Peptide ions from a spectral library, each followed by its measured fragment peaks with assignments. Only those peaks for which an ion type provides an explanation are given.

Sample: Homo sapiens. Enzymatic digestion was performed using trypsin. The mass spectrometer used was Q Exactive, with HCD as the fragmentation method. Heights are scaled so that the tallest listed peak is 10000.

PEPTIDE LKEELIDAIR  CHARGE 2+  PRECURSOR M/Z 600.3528
158.092=215 y1-NH3
175.119=1611 y1
225.160=341 b2-NH3
240.134=617 KE-H2O internal
242.186=2086 b2
258.144=234 KE internal
259.092=301 EE internal
271.175=163 y2-NH3
288.202=194 y2
300.155=156 IDA internal
353.217=337 b3-H2O
354.167=176 EEL-H2O internal
359.240=2653 y3
371.228=1255 b3
372.175=307 EEL internal
474.266=1344 y4
500.271=468 b4
535.301=373 y9-NH3²⁺
543.811=3021 y9²⁺
587.351=2176 y5
591.346=190 p-H2O²⁺
613.357=325 b5
700.435=2236 y6
811.471=391 y7-H2O
829.477=3712 y7
940.506=1005 y8-H2O
958.519=10000 y8
1086.615=225 y9
Confidence: secure